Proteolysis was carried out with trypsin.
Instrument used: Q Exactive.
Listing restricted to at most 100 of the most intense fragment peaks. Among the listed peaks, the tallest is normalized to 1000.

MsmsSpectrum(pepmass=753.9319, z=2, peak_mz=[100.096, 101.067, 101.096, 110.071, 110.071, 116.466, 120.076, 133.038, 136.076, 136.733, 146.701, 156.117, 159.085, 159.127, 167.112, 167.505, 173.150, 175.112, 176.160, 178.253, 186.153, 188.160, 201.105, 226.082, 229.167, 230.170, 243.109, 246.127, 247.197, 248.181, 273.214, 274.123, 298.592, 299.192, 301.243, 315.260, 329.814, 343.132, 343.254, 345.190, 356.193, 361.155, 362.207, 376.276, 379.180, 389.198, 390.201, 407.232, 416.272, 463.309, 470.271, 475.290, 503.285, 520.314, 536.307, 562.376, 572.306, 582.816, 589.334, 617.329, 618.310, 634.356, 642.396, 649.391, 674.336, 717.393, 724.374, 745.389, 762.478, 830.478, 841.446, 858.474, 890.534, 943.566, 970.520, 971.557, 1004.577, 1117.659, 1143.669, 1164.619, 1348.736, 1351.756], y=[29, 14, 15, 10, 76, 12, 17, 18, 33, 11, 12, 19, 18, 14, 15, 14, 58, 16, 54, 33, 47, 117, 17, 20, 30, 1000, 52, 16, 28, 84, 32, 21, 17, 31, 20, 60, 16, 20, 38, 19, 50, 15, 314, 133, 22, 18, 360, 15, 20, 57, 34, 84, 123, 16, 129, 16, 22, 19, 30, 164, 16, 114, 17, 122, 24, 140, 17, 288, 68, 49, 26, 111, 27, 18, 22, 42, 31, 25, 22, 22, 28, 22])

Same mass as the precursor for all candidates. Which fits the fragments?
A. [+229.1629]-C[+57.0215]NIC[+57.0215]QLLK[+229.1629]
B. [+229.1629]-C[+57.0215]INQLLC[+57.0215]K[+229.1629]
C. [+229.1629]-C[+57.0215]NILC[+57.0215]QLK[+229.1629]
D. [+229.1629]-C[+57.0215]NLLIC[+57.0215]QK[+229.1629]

Answer: B, [+229.1629]-C[+57.0215]INQLLC[+57.0215]K[+229.1629]. Matching b and y ions: 5 for A, 13 for B, 5 for C and 5 for D.

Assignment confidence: 99%
Interpreted peaks: 230.170 is tag ion, 243.109 is int NQ, 246.127 is int LC[+57.0215]-CO, 274.123 is int LC[+57.0215], 356.193 is int INQ, 362.207 is a1, 376.276 is y1, 390.201 is b1, 475.290 is a2, 503.285 is b2, 536.307 is y2, 589.334 is a3, 617.329 is b3, 649.391 is y3, 717.393 is a4, 745.389 is b4, 762.478 is y4, 830.478 is a5, 841.446 is b5-NH3, 858.474 is b5, 890.534 is y5, 943.566 is a6, 971.557 is b6, 1004.577 is y6, 1117.659 is y7